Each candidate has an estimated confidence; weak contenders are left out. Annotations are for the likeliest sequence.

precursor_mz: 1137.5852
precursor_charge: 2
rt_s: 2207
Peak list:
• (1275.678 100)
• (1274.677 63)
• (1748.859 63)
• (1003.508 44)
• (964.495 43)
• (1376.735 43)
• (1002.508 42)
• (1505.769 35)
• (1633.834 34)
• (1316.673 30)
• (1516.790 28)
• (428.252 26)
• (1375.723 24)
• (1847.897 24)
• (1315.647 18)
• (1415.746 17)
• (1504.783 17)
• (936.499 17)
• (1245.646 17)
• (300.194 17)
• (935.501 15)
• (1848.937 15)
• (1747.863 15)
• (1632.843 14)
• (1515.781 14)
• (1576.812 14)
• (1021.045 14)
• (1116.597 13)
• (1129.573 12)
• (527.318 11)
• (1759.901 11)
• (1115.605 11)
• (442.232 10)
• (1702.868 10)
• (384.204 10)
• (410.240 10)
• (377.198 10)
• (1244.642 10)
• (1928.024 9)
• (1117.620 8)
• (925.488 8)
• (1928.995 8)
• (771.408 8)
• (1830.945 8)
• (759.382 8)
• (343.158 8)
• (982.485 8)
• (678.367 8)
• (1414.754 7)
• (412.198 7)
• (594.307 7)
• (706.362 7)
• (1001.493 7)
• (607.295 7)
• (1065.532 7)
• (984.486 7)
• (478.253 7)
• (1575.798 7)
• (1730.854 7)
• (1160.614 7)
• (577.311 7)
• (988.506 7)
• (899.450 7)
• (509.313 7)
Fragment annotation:
  478.253 y4
  607.295 y5
  706.362 y6
  759.382 b7
  984.486 y9-H2O
  1002.508 y9
  1003.508 y9 isotope
  1115.605 y10
  1244.642 y11
  1414.754 y13
  1515.781 y14
Interpretation: YALPAGWTVAELPQAVEETTK
Match probability: 0.90
Other candidates: n/a
PTMs: none; Mass error: -0.9 ppm; Explained intensity: 15%; Bond coverage: 8 of 20; Protein: Conserved domain protein (MXAN_1193, Q1DD21); Order not fixed by the main ion series: Y1-W7, V9-A10, P13-A15, E18-K21
Likely also present: SIVQVDGAETPLEGSLTSLMAR/2 at m/z 1137.59, with b3 300.194, y3 377.198, b4 428.252, b5 527.318, y5 577.311, y6 678.367, b9 899.450, y9 935.501, y12 1274.677, y13 1375.723, y17 1747.863

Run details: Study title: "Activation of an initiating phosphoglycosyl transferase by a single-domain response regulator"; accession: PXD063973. Species sampled: Myxococcus xanthus DK 1622. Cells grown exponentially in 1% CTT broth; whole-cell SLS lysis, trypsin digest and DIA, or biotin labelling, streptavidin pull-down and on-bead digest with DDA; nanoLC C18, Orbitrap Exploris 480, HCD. The enzyme used for digestion was trypsin. The mass spectrometer used was Orbitrap Exploris 480, with HCD as the fragmentation method.